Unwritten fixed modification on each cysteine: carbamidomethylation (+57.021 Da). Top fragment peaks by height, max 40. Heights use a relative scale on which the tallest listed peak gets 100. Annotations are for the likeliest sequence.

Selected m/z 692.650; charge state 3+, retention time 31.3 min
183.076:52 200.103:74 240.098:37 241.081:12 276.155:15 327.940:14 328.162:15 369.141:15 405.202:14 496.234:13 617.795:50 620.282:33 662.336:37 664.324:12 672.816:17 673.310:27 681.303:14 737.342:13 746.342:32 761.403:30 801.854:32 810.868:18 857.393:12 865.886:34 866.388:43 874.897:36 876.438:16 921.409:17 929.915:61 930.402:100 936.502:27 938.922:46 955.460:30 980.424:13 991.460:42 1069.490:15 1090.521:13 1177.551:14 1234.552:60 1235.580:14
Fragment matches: b_2-NH3 (183.076) | b_2 (200.103) | y_2 (276.155) | b_3 (328.162) | y_3 (405.202) | y_8++ (496.234) | y_11++ (617.795) | y_5 (662.336) | y_12-H2O++ (672.816) | y_12-NH3++ (673.310) | y_13-H2O++ (737.342) | y_13++ (746.342) | y_6 (761.403) | y_14-H2O++ (801.854) | y_14++ (810.868) | y_15-H2O++ (865.886) | y_15-NH3++ (866.388) | y_15++ (874.897) | y_7 (876.438) | y_16-H2O++ (929.915) | y_16-NH3++ (930.402) | y_16++ (938.922) | y_8 (991.460) | y_9 (1090.521) | y_10 (1177.551)
Candidates:
* AQQQEEQGSVN(+0.98)DVKEEEK, 99%
PTMs: deamidation on N11
Calculated mass: 2074.9291 Da
Matched intensity: 72%
Neutral mass: 2074.928 Da

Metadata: Organism of origin: Homo sapiens. The peptides result from digestion with trypsin. Precursors were fragmented using HCD.